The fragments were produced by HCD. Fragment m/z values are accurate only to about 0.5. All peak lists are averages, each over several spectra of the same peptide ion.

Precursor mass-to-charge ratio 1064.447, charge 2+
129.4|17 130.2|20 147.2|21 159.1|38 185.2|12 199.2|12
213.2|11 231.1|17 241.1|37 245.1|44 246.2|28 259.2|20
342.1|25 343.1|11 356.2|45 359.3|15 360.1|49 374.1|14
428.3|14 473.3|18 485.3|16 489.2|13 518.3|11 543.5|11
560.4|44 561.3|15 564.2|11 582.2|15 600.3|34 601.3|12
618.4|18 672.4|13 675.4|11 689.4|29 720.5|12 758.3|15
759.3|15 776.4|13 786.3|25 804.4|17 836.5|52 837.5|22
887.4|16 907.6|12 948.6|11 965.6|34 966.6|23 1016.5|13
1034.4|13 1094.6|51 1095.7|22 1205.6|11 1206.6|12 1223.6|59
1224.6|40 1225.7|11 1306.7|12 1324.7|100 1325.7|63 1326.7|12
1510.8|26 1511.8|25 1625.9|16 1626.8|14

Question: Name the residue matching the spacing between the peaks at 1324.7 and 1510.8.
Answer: The gap is 186.1, which matches tryptophan (W), residue mass 186.1.

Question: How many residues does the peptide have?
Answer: 17 amino acid residues.

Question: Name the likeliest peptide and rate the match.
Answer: {"EEDEDWTEEEFESNIVK": "confident"}

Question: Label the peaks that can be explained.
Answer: 147.2 = y1 +K, 359.3 = y3 +IV, 473.3 = y4 +N, 560.4 = y5 +S, 689.4 = y6 +E, 836.5 = y7 +F, 965.6 = y8 +E, 1094.6 = y9 +E, 1223.6 = y10 +E, 1324.7 = y11 +T, 1510.8 = y12 +W, 1625.9 = y13 +D, 259.2 = b2 +EE, 374.1 = b3 +D, 618.4 = b5 +ED, 804.4 = b6 +W, 1034.4 = b8 +TE, 130.2 = y1-NH3, 543.5 = y5-NH3, 672.4 = y6-NH3, 948.6 = y8-NH3, 1205.6 = y10-H2O, 1206.6 = y10-NH3, 1306.7 = y11-H2O, 241.1 = b2-H2O, 356.2 = b3-H2O, 485.3 = b4-H2O, 600.3 = b5-H2O, 786.3 = b6-H2O, 887.4 = b7-H2O, 231.1 = a2, 776.4 = a6, 159.1 = imm(W), 561.3 = y5 13C, 601.3 = b5-H2O 13C, 837.5 = y7 13C, 966.6 = y8 13C, 1095.7 = y9 13C, 1224.6 = y10 13C, 1325.7 = y11 13C, 1511.8 = y12 13C, 1626.8 = y13 13C